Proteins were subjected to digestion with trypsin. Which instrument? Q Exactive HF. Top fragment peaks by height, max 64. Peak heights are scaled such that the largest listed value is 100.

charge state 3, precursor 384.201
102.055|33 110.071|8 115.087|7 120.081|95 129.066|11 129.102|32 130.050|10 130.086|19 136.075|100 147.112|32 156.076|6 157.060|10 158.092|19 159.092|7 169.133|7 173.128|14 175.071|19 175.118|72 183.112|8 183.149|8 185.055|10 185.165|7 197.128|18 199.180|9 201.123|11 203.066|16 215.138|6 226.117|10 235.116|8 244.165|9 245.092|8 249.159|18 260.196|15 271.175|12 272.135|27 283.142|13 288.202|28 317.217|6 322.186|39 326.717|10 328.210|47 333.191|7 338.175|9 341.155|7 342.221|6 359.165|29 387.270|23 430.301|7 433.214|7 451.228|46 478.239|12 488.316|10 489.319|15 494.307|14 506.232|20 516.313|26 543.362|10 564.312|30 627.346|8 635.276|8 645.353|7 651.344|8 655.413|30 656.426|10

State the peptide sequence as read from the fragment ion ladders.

Neutral mass 1149.581 Da (precursor m/z 384.201, 3+).

Reading the y ions from the C-terminus, with water plus a proton (19.018) as the start:
y1 175.118: +156.100 = R
y2 288.202: +113.084 = L/I
y3 387.270: +99.068 = V
y4 516.313: +129.043 = E
y5 645.353: +129.040 = a mass that would fit E
Subtracting the last y ion from MH+: 505.24 = a gap of unknown composition

The b ions, taken from the N-terminus, build up from a proton (1.007):
b2 272.135: +271.128 = a gap that may be D + R (this step gives no order)
b3 359.165: +87.030 = S
b4 506.232: +147.067 = F
b5 635.276: +129.044 = a mass that would fit E

These steps get as far as <gap 271.128>SF<gap 129.044>EVLR, leaving the gaps open. Any L could be I.

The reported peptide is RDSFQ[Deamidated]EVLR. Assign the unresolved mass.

271.128 Da is RD, whose residues add up to 271.128.
129.044 Da is Q[Deamidated], whose residues add up to 129.043.
Peptide mass: 1149.578 Da (calculated).

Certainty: 0.99
Fragment matches:
mz,ion
102.06,E immonium
120.08,F immonium
158.09,y1-NH3
175.12,y1
271.18,y2-NH3
272.14,b2
288.20,y2
341.16,b3-H2O
359.17,b3
387.27,y3
478.24,a4
506.23,b4
516.31,y4
627.35,y5-H2O
635.28,b5
645.35,y5